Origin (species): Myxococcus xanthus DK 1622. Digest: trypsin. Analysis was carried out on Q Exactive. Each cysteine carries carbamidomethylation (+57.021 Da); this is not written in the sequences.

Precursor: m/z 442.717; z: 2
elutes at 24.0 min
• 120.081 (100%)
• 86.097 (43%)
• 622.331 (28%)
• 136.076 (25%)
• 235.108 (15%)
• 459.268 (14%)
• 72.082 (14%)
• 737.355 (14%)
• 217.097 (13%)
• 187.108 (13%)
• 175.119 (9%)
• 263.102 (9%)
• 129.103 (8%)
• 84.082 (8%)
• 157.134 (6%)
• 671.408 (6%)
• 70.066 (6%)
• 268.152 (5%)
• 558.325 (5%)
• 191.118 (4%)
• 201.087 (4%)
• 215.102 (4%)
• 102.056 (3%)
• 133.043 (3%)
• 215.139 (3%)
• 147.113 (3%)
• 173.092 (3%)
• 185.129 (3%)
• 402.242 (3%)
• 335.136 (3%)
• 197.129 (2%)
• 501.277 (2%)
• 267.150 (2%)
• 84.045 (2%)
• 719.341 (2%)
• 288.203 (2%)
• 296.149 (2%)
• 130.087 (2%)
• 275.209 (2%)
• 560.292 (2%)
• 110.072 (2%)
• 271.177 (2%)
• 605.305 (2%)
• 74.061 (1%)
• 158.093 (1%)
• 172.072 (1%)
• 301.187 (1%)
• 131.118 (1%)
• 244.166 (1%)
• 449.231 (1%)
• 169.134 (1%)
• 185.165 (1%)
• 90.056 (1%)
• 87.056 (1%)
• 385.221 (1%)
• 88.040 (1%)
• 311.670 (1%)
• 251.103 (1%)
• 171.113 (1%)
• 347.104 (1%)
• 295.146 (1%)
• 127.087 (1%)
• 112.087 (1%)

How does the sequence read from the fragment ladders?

The neutral mass of the precursor (m/z 442.717, 2+) is 883.419 Da.

The y series goes from the C-terminus, and its starting value is water plus a proton (19.018):
y1 175.119: +156.101 = R
y2 288.203: +113.084 = L/I
y3 402.242: +114.039 = N
y4 459.268: +57.026 = G
y5 622.331: +163.063 = Y
y6 737.355: +115.024 = D
Intact peptide (MH+) less the final y ion: 147.07 = F

The sequence assigned to this spectrum is FDYGNLR, and its computed mass is 883.419 Da. Note that the steps do not separate L from I.

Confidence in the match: 0.99
Interpreted peaks: [(86.10, "immonium L/I"), (87.06, "immonium N"), (88.04, "immonium D"), (112.09, "immonium R-NH3"), (120.08, "immonium F"), (136.08, "immonium Y"), (158.09, "y_1-NH3"), (172.07, "internal-GN"), (175.12, "y_1"), (235.11, "a_2"), (263.10, "b_2"), (271.18, "y_2-NH3"), (288.20, "y_2"), (311.67, "y_5^2"), (335.14, "internal-YGN"), (385.22, "y_3-NH3"), (402.24, "y_3"), (459.27, "y_4"), (605.31, "y_5-NH3"), (622.33, "y_5"), (719.34, "y_6-H2O"), (737.36, "y_6")]